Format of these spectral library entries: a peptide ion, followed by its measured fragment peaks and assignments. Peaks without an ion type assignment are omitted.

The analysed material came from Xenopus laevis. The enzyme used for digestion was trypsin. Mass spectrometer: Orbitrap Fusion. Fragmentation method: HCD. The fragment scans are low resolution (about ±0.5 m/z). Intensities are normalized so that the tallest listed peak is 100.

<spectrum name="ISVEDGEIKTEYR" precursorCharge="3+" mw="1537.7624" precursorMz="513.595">
<mz>136.0 173.0 175.1 201.1 338.1 405.2 467.2 498.2 555.9 568.2 569.2 611.3 620.4 669.8 696.3 713.4 809.2 938.3 939.3 995.3 1110.4 1111.4 1221.4 1239.5 1240.4</mz>
<height>15 30 25 39 35 10 12 38 28 37 16 21 68 41 27 100 23 5 3 18 18 14 5 20 13</height>
<assignment>"imm(Y)" "a2" "y1" "b2" "y2" "y6^2" "y3" "y8^2" "y9^2" "y4" "y4 isotope" "y10-H2O^2" "y10^2" "y11^2" "y5" "y12^2" "y6" "y7" "y7 isotope" "y8" "y9" "y9 isotope" "y10-H2O" "y10" "y10 isotope"</assignment>
</spectrum>
Match confidence: confident

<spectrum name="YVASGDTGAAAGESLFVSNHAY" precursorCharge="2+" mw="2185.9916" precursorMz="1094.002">
<mz>235.1 263.1 334.1 390.1 504.2 591.1 592.1 690.2 694.2 822.3 837.2 838.3 875.3 893.4 950.3 964.2 1037.4 1038.4 1166.5 1167.4 1223.4 1224.4 1294.5 1295.5 1348.5 1365.5 1366.5 1436.6 1437.6 1493.5 1494.5 1594.6 1595.6</mz>
<height>100 70 30 32 19 71 23 28 15 14 49 26 13 14 12 11 27 22 13 9 70 45 52 40 10 43 32 15 13 29 24 19 15</height>
<assignment>"a2" "b2" "b3" "y3" "y4" "y5" "y5 isotope" "y6" "b7" "b9" "y7" "y7 isotope" "b10-H2O" "b10" "y8" "b11" "y9" "y9 isotope" "y10" "y10 isotope" "y11" "y11 isotope" "y12" "y12 isotope" "y13-NH3" "y13" "y13 isotope" "y14" "y14 isotope" "y15" "y15 isotope" "y16" "y16 isotope"</assignment>
</spectrum>
Match confidence: confident